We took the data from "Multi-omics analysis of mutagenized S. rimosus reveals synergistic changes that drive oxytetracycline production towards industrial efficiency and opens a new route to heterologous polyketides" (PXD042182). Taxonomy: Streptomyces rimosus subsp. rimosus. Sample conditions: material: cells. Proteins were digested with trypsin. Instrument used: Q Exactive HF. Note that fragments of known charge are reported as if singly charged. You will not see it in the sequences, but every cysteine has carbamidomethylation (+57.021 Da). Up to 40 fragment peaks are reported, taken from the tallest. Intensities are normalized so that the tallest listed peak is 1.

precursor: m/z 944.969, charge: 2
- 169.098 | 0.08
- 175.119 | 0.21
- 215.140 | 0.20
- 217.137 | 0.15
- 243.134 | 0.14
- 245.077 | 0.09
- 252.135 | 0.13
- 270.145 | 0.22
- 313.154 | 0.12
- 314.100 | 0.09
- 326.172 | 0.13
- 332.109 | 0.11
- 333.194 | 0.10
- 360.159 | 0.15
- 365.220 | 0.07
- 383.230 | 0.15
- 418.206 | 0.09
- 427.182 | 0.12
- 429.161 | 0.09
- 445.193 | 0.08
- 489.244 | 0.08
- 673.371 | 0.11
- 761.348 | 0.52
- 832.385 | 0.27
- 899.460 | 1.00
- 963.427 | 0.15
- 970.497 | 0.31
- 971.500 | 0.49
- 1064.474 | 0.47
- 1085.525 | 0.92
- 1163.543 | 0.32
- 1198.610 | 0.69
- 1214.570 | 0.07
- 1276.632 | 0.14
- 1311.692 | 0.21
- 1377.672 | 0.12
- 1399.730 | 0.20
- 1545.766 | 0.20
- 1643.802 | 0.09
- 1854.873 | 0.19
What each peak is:
| m/z | ion |
|---|---|
| 333.194 | y2 +WK |
| 761.348 | y6 |
| 832.385 | y7 +A |
| 963.427 | y8 +M |
| 1064.474 | y9 +T |
| 1163.543 | y10 +V |
| 1276.632 | y11 +L |
| 1377.672 | y12 +T |
| 1545.766 | y14 +PA |
| 243.134 | b2 +EI |
| 326.172 | b3-H2O |
| 215.140 | a2 |
| 252.135 | internal-TPA-H2O |
| 270.145 | internal-TPA |
| 314.100 | internal-TDD-H2O |
| 332.109 | internal-TDD |
| 383.230 | internal-ITPA |
| 429.161 | internal-PTDD |
Possible identities: {"EITPATLVTMAPTDDWK": 0.99}
Mods: none | Calculated monoisotopic mass: 1887.9288 Da | Intensity explained: 39% | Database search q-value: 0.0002 | Source protein: Siderophore-binding lipoprotein YfiY (yfiY3, A0ABY3Z1K9) | Location: 152-168 | Organism: Streptomyces rimosus | Order taken from the database: E1-I2, P4-A5, P12-D15, W16-K17